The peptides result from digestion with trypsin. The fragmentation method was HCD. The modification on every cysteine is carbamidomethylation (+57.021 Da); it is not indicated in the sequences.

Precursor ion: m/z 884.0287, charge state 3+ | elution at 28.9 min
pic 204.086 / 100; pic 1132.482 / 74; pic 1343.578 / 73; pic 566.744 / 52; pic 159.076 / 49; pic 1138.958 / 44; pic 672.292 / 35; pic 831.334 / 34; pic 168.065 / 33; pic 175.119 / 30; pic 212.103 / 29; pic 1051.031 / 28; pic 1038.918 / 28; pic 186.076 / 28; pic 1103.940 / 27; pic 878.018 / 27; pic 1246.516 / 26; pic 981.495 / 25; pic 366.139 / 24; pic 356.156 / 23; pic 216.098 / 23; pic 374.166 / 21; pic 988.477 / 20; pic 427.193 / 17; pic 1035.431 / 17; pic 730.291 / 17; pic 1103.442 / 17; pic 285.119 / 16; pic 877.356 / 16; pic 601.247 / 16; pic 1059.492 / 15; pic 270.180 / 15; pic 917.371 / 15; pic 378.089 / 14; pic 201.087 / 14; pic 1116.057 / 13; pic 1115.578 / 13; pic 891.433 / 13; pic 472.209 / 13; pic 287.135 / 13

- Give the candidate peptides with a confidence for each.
  SASGAAEDGACGCLPNPGTFEECHR (secure)

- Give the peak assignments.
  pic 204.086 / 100 [unknown]; pic 1132.482 / 74 [y9+]; pic 1343.578 / 73 [y11+]; pic 566.744 / 52 [y9++]; pic 159.076 / 49 [b2+]; pic 1138.958 / 44 [y20++]; pic 672.292 / 35 [y11++]; pic 831.334 / 34 [y23+++]; pic 168.065 / 33 [unknown]; pic 175.119 / 30 [y1+]; pic 212.103 / 29 [int. PN]; pic 1051.031 / 28 [unknown]; pic 1038.918 / 28 [y18++]; pic 186.076 / 28 [unknown]; pic 1103.940 / 27 [y19++ 13C]; pic 878.018 / 27 [parent-H2O+++]; pic 1246.516 / 26 [y10+]; pic 981.495 / 25 [unknown]; pic 366.139 / 24 [unknown]; pic 356.156 / 23 [b5-H2O+]; pic 216.098 / 23 [int. ASG]; pic 374.166 / 21 [b5+]; pic 988.477 / 20 [unknown]; pic 427.193 / 17 [b6-H2O+]; pic 1035.431 / 17 [y8+]; pic 730.291 / 17 [y5+]; pic 1103.442 / 17 [y19++]; pic 285.119 / 16 [b4-H2O+]; pic 877.356 / 16 [y6+]; pic 601.247 / 16 [y4+]; pic 1059.492 / 15 [unknown]; pic 270.180 / 15 [unknown]; pic 917.371 / 15 [y15++]; pic 378.089 / 14 [int. CGC]; pic 201.087 / 14 [int. AE]; pic 1116.057 / 13 [unknown]; pic 1115.578 / 13 [unknown]; pic 891.433 / 13 [unknown]; pic 472.209 / 13 [y3+]; pic 287.135 / 13 [int. ASGA]